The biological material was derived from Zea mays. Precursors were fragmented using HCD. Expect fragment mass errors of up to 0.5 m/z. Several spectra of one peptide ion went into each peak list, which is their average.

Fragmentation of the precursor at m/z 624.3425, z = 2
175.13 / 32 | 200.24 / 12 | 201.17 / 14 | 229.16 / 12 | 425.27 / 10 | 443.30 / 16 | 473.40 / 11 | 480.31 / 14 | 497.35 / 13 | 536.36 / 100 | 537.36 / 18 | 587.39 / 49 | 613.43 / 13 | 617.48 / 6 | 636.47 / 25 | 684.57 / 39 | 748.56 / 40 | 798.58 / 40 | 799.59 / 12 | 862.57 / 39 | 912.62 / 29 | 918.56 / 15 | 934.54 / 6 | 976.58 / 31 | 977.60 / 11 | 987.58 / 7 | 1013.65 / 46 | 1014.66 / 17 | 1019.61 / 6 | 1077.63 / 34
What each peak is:
175.13  y1 +R
536.36  y4 +TLM[Oxidation]
748.56  y6 +LV
862.57  y7 +N
976.58  y8 +N
1077.63  y9 +T
613.43  b6
617.48  y5-H2O
537.36  y4 isotope
977.60  y8 isotope
Proposed sequence: AVTNNLVTLM[Oxidation]R 0.99
Modifications: oxidation on M10; Elemental formula: C52H94N16O17S; Share of listed intensity explained: 45%; Bonds covered: 7 of 10